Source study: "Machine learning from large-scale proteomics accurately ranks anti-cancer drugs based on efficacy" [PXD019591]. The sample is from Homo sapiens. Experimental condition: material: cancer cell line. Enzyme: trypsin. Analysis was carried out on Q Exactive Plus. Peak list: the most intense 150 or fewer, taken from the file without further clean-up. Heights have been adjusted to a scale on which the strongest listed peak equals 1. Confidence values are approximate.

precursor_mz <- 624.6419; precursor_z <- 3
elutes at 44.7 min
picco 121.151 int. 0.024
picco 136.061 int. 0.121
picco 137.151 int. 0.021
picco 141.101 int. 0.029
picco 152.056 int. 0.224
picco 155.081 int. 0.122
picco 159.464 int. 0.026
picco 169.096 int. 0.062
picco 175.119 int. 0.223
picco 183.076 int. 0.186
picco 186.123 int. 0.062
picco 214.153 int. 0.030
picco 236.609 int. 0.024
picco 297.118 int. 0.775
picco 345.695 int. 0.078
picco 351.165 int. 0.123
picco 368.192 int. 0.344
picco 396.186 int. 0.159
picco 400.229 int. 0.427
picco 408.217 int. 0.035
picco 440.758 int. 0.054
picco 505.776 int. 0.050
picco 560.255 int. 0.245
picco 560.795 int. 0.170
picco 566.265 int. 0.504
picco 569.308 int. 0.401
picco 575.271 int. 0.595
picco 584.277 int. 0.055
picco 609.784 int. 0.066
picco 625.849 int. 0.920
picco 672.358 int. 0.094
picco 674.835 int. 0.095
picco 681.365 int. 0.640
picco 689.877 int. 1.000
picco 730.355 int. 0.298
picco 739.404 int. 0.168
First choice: [Gln->pyro-Glu]-QANVQIQEIQRT[Phospho]PQR (high, 99%)
Precursor error: -0.6 ppm; Explained intensity: 49%; Backbone bonds with an ion: 6 of 14; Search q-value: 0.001
Annotation: y11-H3PO4++ = 689.88, b3+ = 297.12, y3+ = 400.23, y9-H3PO4++ = 569.31, a4+ = 368.19, y11-NH3++ = 730.36, y1+ = 175.12, b2+ = 183.08, b4+ = 396.19, a2+ = 155.08, y10++ = 674.84, y9-NH3++ = 609.78, y7-H3PO4++ = 440.76